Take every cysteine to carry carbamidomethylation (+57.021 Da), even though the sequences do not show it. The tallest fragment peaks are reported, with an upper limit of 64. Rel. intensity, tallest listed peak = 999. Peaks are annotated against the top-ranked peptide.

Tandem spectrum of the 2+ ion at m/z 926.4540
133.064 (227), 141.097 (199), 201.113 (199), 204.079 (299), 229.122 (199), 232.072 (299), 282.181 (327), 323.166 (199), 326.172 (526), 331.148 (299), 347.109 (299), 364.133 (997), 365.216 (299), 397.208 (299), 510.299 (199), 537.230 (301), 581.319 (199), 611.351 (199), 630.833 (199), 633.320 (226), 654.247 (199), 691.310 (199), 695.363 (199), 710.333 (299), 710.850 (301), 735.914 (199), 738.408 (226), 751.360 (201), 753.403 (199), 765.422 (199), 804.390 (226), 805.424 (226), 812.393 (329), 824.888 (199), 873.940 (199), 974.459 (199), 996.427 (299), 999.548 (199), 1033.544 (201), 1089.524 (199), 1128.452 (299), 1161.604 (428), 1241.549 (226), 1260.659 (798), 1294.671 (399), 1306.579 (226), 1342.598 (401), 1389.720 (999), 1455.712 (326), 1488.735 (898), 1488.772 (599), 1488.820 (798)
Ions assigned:
229.122  b2
282.181  int(LPA)
326.172  b3
364.133  y3
397.208  b4
510.299  b5
611.351  b6
630.833  b12(2+)
691.310  y6
695.363  b13(2+)
812.393  y15(2+)
824.888  b15(2+)
996.427  y9-NH3
1033.544  b10
1128.452  y10
1161.604  b11
1241.549  y11
1260.659  b12
1342.598  y12
1389.720  b13
1455.712  y13
1488.772  b14
Putative IDs:
1. DLPAITLDGHQVEVCAN (99%)
Monoisotopic mass: 1850.8833 Da
Mass error: +5.5 ppm
Share of listed intensity explained: 50%
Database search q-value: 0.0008
Organism: Escherichia coli
Specificity: one end was not made by the enzyme
Stretches of unproven order: D1-L2, D8-H10, A16-N17

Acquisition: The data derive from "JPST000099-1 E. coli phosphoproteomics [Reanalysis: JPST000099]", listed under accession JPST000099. The sample analysed here came from Escherichia coli. Experimental condition: extract: phosphopeptide enrichment. Proteolysis: trypsin. The data come from TripleTOF 5600.